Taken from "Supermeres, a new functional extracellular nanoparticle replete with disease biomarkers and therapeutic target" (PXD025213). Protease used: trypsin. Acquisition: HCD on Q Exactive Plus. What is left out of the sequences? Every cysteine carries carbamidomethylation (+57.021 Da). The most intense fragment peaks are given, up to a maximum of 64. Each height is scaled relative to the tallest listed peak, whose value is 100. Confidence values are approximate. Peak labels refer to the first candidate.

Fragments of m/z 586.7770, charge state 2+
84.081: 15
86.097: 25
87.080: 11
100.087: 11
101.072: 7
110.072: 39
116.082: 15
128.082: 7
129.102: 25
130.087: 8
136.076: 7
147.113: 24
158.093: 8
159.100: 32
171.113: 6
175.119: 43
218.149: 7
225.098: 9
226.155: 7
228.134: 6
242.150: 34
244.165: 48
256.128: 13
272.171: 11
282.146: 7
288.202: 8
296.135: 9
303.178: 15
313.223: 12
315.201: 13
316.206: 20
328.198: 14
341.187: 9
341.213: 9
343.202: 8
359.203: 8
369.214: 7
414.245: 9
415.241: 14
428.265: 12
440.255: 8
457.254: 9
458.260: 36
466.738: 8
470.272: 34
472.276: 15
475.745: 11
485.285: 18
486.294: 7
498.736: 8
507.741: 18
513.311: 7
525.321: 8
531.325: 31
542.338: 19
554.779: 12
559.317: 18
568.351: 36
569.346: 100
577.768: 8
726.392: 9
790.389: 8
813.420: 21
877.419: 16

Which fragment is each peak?
m/z 175.119: y1
m/z 359.203: y3
m/z 790.389: y7
m/z 877.419: y8
m/z 507.741: y9(2+)
m/z 296.135: b3
m/z 158.093: y1-17
m/z 726.392: y7-64
m/z 813.420: y8-64
m/z 475.745: y9-64(2+)
m/z 498.736: y9-18(2+)
m/z 554.779: parent-64(2+)
m/z 577.768: parent-18(2+)
m/z 86.097: immonium L/I
m/z 110.072: immonium H

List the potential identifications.
ASHSGM[+15.9949]INPSR
ID confidence: 0.99